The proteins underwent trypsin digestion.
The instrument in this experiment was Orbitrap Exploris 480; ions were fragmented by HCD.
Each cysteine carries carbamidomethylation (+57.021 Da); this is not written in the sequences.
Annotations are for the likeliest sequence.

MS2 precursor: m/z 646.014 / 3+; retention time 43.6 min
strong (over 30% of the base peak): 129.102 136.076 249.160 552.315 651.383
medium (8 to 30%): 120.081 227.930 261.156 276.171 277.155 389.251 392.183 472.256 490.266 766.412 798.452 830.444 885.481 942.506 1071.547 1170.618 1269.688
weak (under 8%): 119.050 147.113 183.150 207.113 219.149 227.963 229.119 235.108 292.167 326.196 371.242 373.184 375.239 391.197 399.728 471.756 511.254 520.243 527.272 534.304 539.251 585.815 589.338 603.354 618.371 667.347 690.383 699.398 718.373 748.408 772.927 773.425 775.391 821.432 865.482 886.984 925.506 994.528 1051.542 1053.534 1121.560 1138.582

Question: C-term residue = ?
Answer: Lysine [K].

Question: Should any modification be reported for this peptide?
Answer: No.

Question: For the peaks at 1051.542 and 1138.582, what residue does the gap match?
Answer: Subtraction gives 87.040, which matches the residue mass of serine (S) (87.032).

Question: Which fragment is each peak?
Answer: 147.113: y1 +K, 261.156: y3 +GG, 389.251: y4 +K, 552.315: y5 +Y, 651.383: y6 +V, 326.196: y6^2, 798.452: y7 +F, 399.728: y7^2, 885.481: y8 +S, 942.506: y9 +G, 471.756: y9^2, 1071.547: y10 +E, 1170.618: y11 +V, 585.815: y11^2, 1269.688: y12 +V, 699.398: y13^2 +K, 772.927: y14^2 +F, 830.444: y15^2 +D, 886.984: y16^2 +L, 277.155: b2 +YL, 392.183: b3 +D, 539.251: b4 +F, 667.347: b5 +K, 766.412: b6 +V, 865.482: b7 +V, 994.528: b8 +E, 1051.542: b9 +G, 1138.582: b10 +S, 129.102: y1-H2O, 371.242: y4-H2O, 1053.534: y10-H2O, 527.272: y10-H2O^2, 690.383: y13-H2O^2, 821.432: y15-H2O^2, 748.408: b6-H2O, 1121.560: b10-NH3, 249.160: a2, 511.254: a4, 207.113: int(SF-CO), 229.119: int(LD), 235.108: int(SF), 276.171: int(FK), 292.167: int(YK), 375.239: int(FKV), 391.197: int(DFK), 490.266: int(DFKV), 120.081: Imm-F, 136.076: Imm-Y, 773.425: y14^2 isotope

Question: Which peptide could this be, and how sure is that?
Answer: {"YLDFKVVEGSFVYKGGK": 0.99}

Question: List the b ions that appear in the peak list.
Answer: b2, b3, b4, b5, b6, b7, b8, b9 and b10.

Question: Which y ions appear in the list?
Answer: y1, y3, y4, y5, y6, y7, y8, y9, y10, y11, y12, y13, y14, y15 and y16.